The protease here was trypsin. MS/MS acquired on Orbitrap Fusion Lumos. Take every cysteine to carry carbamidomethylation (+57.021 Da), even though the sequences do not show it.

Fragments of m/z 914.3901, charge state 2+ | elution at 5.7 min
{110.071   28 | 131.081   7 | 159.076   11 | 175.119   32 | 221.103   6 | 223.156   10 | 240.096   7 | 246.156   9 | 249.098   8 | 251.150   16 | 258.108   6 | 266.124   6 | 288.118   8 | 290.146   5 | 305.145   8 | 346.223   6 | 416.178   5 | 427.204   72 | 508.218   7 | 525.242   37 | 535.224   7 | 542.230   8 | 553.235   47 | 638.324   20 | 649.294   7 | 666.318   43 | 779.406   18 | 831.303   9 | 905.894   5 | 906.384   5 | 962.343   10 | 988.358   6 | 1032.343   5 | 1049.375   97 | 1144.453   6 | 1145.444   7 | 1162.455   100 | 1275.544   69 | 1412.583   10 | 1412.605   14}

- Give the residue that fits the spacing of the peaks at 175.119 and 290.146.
  Spacing 115.027 -> aspartate (D), residue mass 115.027.

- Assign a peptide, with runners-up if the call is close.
  SAEQHLISMCEDHDR
Posterior probability: 99%

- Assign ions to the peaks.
  110.071	imm(H)
131.081	a2
159.076	b2
175.119	y1
223.156	HL-CO internal
240.096	EQ-H2O internal
251.150	HL internal
258.108	EQ internal
266.124	QH internal
288.118	b3
290.146	y2
416.178	b4
427.204	y3
525.242	a5
535.224	b5-H2O
542.230	y4
553.235	b5
638.324	a6
649.294	b6-NH3
666.318	b6
779.406	b7
831.303	y6
962.343	y7
1032.343	y8-NH3
1049.375	y8
1144.453	y9-H2O
1162.455	y9
1275.544	y10
1412.605	y11

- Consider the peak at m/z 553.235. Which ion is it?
  The identity of the m/z 553.235 peak is b5: the first 5 residues (SAEQH), charge 1+.

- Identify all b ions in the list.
  b2, b3, b4, b5, b6 and b7.